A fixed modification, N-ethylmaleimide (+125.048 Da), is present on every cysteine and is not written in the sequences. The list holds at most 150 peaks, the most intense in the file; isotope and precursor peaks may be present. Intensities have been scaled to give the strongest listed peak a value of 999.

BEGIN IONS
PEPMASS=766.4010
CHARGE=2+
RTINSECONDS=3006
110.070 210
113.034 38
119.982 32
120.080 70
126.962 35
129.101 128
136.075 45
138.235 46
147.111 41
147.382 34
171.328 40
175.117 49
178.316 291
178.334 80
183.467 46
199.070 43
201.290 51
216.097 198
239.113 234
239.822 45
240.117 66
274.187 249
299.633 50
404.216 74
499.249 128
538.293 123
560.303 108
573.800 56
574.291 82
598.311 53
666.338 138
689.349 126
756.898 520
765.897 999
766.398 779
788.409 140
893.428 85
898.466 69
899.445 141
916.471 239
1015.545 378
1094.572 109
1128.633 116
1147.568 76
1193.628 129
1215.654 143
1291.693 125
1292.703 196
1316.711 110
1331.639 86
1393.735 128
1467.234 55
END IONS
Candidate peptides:
#1 TNTSLVQVEGVADAK 0.99
Modified residues: none
Chemical formula: C64H110N18O25
Intensity explained: 39%
Stretches of unproven order: T1-N2, G10-V11, A12-A14
Explained peaks:
  129.101 y1-H2O
  147.111 y1
  199.070 b2-NH3
  216.097 b2
  404.216 y4
  499.249 b5-H2O
  560.303 y6
  598.311 b6-H2O
  689.349 y7
  766.398 precursor 2+
  788.409 y8
  898.466 y9-H2O
  899.445 y9-NH3
  916.471 y9
  1015.545 y10
  1128.633 y11
  1215.654 y12
  1316.711 y13

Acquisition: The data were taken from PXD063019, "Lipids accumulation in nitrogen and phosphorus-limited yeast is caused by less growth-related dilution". Species listed for the study: Yarrowia lipolytica and Rhodotorula toruloides. Sample conditions: strain: IFO0880; material: cells; method: label-free data-dependent acquisition, Orbitrap Fusion Lumos. Protein cleavage by trypsin. MS2 fragmentation method: HCD.